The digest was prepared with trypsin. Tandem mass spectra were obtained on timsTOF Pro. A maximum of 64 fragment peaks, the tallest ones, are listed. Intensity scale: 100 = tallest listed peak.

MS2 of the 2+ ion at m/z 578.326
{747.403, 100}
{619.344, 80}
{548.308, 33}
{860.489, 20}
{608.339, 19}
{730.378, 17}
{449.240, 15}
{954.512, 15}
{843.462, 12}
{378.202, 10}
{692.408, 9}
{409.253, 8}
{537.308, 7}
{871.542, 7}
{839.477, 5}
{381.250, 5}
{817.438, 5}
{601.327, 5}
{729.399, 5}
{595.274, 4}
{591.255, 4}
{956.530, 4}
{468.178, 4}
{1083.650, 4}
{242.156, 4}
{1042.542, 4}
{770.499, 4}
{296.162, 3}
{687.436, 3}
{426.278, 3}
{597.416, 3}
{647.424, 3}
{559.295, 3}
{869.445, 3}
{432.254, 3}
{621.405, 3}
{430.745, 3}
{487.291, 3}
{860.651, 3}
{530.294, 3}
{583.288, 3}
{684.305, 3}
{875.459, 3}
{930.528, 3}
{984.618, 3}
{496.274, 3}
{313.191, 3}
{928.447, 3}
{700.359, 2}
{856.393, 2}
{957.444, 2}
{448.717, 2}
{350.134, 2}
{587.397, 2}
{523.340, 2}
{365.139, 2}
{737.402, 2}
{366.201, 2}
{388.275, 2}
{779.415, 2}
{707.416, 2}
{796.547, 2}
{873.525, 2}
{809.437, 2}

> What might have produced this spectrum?
[-17.0265]-QALLQAVASGSK (99%)

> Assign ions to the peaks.
747.403	y8
619.344	y7
548.308	y6
860.489	y9
608.339	b6
730.378	y8-NH3
449.240	y5
843.462	y9-NH3
378.202	y4
409.253	b4
537.308	b5
381.250	a4
601.327	y7-H2O
729.399	y8-H2O
296.162	b3
430.745	y9^2
487.291	y10^2
530.294	y6-H2O
313.191	LQA internal
707.416	b7

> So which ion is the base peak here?
Peak at m/z 747.403, assigned y8: the last 8 residues (QAVASGSK), charge 1+.